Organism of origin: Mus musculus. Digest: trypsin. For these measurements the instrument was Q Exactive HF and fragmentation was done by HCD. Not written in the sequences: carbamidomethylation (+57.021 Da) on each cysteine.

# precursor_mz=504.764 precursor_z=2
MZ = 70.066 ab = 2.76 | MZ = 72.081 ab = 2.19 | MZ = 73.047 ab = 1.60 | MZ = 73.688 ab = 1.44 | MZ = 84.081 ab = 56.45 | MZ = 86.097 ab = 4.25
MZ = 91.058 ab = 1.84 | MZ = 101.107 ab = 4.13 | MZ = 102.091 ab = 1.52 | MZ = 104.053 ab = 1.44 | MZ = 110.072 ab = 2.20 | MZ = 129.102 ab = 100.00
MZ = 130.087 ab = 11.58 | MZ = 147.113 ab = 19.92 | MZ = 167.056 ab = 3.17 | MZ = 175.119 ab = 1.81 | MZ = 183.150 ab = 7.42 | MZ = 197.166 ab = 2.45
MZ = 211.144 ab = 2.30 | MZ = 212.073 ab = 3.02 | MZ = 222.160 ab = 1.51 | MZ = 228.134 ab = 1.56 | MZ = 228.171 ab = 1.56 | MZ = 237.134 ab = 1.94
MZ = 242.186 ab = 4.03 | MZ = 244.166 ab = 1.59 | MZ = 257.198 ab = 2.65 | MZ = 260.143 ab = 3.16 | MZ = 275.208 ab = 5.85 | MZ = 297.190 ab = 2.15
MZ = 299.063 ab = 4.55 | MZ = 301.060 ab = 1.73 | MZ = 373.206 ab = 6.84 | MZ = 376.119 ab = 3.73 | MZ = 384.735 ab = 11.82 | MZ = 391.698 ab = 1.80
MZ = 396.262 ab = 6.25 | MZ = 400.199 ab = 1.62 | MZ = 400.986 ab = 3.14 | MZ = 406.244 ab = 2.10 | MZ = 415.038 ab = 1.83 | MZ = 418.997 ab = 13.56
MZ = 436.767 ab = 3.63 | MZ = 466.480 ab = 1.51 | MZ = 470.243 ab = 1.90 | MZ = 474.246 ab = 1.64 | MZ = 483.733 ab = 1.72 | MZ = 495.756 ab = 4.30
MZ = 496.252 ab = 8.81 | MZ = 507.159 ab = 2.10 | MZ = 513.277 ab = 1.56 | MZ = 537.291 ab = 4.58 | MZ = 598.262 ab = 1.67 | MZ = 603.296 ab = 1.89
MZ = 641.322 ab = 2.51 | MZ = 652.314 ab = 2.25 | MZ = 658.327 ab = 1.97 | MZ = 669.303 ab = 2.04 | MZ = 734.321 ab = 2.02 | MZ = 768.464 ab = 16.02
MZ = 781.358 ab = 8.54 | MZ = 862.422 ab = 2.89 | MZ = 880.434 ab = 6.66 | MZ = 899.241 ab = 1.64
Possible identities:
#1 KVEDMMKK	firm
Molecular formula: C42H77N11O13S2
Calculated monoisotopic mass: 1007.5144 Da
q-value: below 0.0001
Order taken from the database: none
Annotation: V immonium (72.08), K-NH3 immonium (84.08), a1 (101.11), M immonium (104.05), y1-H2O (129.10), y1-NH3 (130.09), y1 (147.11), b2-NH3 (211.14), b2 (228.17), y2-H2O (257.20), y2 (275.21), internal-EDM (376.12), y3 (406.24), parent-H2O++ (495.76), parent-NH3++ (496.25), internal-EDMM (507.16), y4 (537.29), y5 (652.31), b6 (734.32), y6 (781.36), b7 (862.42), y7 (880.43)